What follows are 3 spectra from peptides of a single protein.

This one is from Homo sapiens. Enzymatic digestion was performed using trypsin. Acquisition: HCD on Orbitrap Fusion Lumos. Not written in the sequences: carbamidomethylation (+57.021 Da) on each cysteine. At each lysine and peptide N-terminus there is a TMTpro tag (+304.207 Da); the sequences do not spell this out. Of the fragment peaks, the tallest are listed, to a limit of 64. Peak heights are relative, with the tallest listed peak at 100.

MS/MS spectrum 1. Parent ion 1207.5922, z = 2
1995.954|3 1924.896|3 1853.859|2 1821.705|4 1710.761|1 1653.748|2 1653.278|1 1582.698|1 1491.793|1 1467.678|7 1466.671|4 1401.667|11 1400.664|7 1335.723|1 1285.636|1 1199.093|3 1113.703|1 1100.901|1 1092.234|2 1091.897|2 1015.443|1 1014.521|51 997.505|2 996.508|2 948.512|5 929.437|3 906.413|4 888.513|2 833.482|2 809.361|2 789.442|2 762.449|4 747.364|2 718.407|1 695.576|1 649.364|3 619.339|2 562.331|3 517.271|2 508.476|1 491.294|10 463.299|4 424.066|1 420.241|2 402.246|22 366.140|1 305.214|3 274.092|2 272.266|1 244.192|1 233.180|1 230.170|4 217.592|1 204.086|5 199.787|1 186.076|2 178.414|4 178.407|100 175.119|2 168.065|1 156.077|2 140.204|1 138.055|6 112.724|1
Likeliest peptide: WASLADSYSDPGLTEDGLGR
Estimated confidence: 99%
Close rivals: none found
Fragment assignments: 175.119 is y1 +R, 402.246 is y4 +GLG, 517.271 is y5 +D, 747.364 is y7 +TE, 1014.521 is y10 +PGL, 1466.671 is y14, 491.294 is b1 +W, 562.331 is b2 +A, 649.364 is b3 +S, 762.449 is b4 +L, 833.482 is b5 +A, 948.512 is b6 +D, 1285.636 is b9 +SYS, 1400.664 is b10 +D, 996.508 is y10-H2O, 463.299 is a1, 305.214 is whole tag, 997.505 is y10-H2O iso1, 1401.667 is b10 iso1, 1467.678 is y14 iso1

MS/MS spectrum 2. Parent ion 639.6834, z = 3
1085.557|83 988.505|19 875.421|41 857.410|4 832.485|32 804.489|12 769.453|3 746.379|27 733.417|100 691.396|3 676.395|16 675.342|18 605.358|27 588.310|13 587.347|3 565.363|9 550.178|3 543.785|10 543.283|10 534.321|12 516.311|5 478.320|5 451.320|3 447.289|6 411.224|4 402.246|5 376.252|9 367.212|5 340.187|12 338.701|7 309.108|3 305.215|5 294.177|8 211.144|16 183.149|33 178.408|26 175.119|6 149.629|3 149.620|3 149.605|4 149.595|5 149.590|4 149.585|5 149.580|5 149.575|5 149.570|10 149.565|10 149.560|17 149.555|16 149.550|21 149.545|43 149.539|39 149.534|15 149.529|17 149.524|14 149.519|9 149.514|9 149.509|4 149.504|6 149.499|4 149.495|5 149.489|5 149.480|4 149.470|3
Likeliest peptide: AASAAGVPLEASGEQVR
Estimated confidence: 99%
Close rivals: none found
Fragment assignments: 175.119 is y1 +R, 402.246 is y3 +QV, 588.310 is y5 +GE, 675.342 is y6 +S, 746.379 is y7 +A, 875.421 is y8 +E, 988.505 is y9 +L, 1085.557 is y10 +P, 543.283 is y10 2+, 376.252 is b1 +A, 447.289 is b2 +A, 534.321 is b3 +S, 605.358 is b4 +A, 676.395 is b5 +A, 733.417 is b6 +G, 832.485 is b7 +V, 857.410 is y8-H2O, 516.311 is b3-H2O, 587.347 is b4-H2O, 804.489 is a7, 183.149 is internal PL-CO, 211.144 is internal PL, 340.187 is internal PLE, 411.224 is internal PLEA, 305.215 is whole tag, 543.785 is y10 2+ iso1

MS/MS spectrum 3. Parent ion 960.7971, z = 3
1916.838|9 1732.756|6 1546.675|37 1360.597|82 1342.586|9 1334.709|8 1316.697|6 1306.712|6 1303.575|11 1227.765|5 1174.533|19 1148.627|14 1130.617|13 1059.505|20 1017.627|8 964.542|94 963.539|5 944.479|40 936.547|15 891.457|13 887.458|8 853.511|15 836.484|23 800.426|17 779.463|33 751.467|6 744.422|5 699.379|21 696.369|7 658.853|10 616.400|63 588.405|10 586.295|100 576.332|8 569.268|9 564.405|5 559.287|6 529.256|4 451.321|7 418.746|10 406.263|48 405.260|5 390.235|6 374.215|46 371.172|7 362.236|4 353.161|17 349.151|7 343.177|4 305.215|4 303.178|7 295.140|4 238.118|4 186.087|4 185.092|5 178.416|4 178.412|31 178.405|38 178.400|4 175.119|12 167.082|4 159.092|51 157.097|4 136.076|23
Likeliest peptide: TPLYGQPSWWGEDDGSTLPDAQR
Estimated confidence: 99%
Close rivals: none found
Fragment assignments: 175.119 is y1 +R, 303.178 is y2 +Q, 374.215 is y3 +A, 586.295 is y5 +PD, 699.379 is y6 +L, 800.426 is y7 +T, 887.458 is y8 +S, 944.479 is y9 +G, 1059.505 is y10 +D, 1174.533 is y11 +D, 1303.575 is y12 +E, 1360.597 is y13 +G, 1546.675 is y14 +W, 1732.756 is y15 +W, 1916.838 is y17 +PS, 406.263 is b1 +T, 616.400 is b3 +PL, 779.463 is b4 +Y, 836.484 is b5 +G, 964.542 is b6 +Q, 1148.627 is b8 +PS, 1334.709 is b9 +W, 569.268 is y5-NH3, 1342.586 is y13-H2O, 1130.617 is b8-H2O, 1316.697 is b9-H2O, 588.405 is a3, 751.467 is a4, 936.547 is a6, 1306.712 is a9, 157.097 is internal PS-CO, 167.082 is internal PS-H2O, 185.092 is internal PS, 186.087 is internal GQ, 349.151 is internal YGQ, 353.161 is internal PSW-H2O, 371.172 is internal PSW, 559.287 is internal PLYGQ, 136.076 is Imm-Y, 159.092 is Imm-W, 305.215 is whole tag

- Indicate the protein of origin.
  Centrosomal protein of 170 kDa protein B (CEP170B, Q9Y4F5).